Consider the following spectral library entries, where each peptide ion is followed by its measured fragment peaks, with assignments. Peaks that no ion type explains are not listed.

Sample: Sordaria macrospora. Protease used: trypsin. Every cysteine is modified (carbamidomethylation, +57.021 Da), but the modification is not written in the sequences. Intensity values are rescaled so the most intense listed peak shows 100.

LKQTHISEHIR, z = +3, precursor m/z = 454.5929
  (1102.574,78.4) = y9-H2O
  (992.521,13.0) = y8
  (891.474,12.5) = y7
  (754.416,40.9) = y6
  (641.335,100.0) = y5
  (624.840,27.8) = y10^2+
  (608.353,19.4) = b5
  (560.796,10.9) = y9^2+
  (554.304,12.9) = y4
  (496.766,5.1) = y8^2+
  (446.241,9.8) = y7^2+
  (425.262,11.4) = y3
  (416.901,5.8) = y10^3+
  (304.679,3.8) = b5^2+
  (239.113,4.5) = int. TH
  (175.119,16.6) = y1
  (110.071,7.2) = imm. H
Estimated confidence: 99%

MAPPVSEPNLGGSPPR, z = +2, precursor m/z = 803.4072
  (1403.729,1.8) = y14
  (1306.679,18.6) = y13
  (1209.622,5.6) = y12
  (1110.559,21.9) = y11
  (1023.522,5.6) = y10
  (894.479,31.5) = y9
  (702.367,100.0) = y14^2+
  (693.358,2.7) = y14-H2O^2+
  (653.840,7.0) = y13^2+
  (570.302,4.1) = y6
  (510.255,8.2) = int. PPVSE
  (413.203,1.7) = int. PVSE
  (381.212,2.5) = int. PPVS
  (369.225,2.7) = y3
  (352.199,1.5) = y3-NH3
  (300.137,1.8) = b3
  (294.181,6.3) = int. PPV
  (217.082,1.3) = int. SE
  (203.085,1.6) = b2
  (197.128,3.1) = int. PV
  (195.113,1.4) = int. PP
  (175.090,2.2) = a2
  (169.134,2.1) = int. PV-CO
Estimated confidence: 99%

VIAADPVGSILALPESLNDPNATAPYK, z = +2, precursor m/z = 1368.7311
  (2071.057,8.9) = y20
  (2014.034,5.2) = y19
  (1927.001,6.9) = y18
  (1813.950,10.7) = y17
  (1700.838,23.5) = y16
  (1629.813,30.2) = y15
  (1516.736,81.8) = y14
  (1499.691,10.2) = y14-NH3
  (1290.613,9.5) = y12
  (1107.631,13.1) = b12
  (1036.594,8.5) = b11
  (923.519,13.1) = b10
  (905.504,7.6) = b10-H2O
  (861.446,100.0) = y8
  (810.430,10.3) = b9
  (723.407,8.2) = b8
  (666.387,5.2) = b7
  (656.287,7.2) = int. PESLND
  (638.381,14.2) = a7
  (478.264,9.2) = y4
  (470.259,16.2) = b5
  (407.228,23.6) = y3
  (284.197,6.2) = b3
  (254.150,5.5) = int. PVG
  (213.160,10.2) = b2
Estimated confidence: 99%